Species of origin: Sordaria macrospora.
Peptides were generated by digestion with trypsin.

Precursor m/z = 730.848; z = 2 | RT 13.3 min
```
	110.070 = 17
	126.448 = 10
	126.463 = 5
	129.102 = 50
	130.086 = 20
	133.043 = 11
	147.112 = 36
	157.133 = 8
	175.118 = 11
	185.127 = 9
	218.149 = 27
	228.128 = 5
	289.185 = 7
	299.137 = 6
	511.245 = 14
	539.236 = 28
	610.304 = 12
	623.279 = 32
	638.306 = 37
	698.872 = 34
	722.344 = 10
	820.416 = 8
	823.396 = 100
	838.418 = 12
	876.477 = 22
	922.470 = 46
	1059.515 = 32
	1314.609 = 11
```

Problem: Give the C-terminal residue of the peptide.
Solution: The residue is lysine (K).

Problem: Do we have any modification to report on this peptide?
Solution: Yes. Mods: carbamidomethylation on C4 and carbamidomethylation on C10.

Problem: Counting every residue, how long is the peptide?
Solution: 14 amino acid residues.

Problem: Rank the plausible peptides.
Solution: ALGC(+57.02)HVTVSC(+57.02)SAAK (90%)

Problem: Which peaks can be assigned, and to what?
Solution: 147.112 [y1 +K] | 218.149 [y2 +A] | 289.185 [y3 +A] | 623.279 [y6 +SC(+57.02)S] | 722.344 [y7 +V] | 823.396 [y8 +T] | 922.470 [y9 +V] | 1059.515 [y10 +H] | 185.127 [b2 +AL] | 539.236 [b5 +GC(+57.02)H] | 638.306 [b6 +V] | 838.418 [b8 +TV] | 129.102 [y1-18] | 130.086 [y1-17] | 820.416 [b8-18] | 157.133 [a2] | 511.245 [a5] | 110.070 [Imm-H] | 133.043 [Imm-C(cam)]

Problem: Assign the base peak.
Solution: The signal at m/z 823.396 corresponds to y8, namely the last 8 residues (TVSCSAAK), charge 1+.